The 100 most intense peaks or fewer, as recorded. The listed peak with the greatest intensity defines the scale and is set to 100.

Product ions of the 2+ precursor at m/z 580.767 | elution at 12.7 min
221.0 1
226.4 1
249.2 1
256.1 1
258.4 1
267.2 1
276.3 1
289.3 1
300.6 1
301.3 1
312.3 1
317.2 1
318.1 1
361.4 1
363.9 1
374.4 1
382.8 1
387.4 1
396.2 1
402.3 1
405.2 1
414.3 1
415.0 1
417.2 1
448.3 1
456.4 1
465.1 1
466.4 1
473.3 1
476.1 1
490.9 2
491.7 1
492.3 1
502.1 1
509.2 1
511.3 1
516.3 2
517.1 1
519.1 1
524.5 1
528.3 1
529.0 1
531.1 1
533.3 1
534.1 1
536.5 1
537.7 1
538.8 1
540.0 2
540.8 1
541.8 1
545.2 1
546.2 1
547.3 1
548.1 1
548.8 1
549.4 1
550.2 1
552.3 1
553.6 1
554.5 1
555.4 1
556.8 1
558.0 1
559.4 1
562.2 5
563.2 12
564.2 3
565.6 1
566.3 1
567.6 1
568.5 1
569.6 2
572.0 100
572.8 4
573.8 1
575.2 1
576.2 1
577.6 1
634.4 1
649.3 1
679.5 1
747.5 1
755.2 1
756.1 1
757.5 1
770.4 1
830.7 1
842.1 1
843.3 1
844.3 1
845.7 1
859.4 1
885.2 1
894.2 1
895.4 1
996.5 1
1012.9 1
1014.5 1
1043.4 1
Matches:
1. EHM(ox)LSAAEEK 0.60
Identified fragments:
572.0 precursor-H2O++

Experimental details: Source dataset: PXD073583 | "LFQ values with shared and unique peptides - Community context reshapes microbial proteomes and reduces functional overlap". Cell pellets sonicated, proteins separated by SDS-PAGE with in-gel digestion, or S-Trap plus basic pH reversed-phase fractionation for pairwise pellets; supernatants enriched with StrataClean beads then gel. C18 nanoLC, CID data-dependent MS/MS on LTQ Orbitrap, Velos Pro or Elite. Sample details: medium: YCFA medium. Peptides were produced with trypsin as the protease. Which fragmentation method? CID. Expect fragment mass errors of up to 0.5 m/z.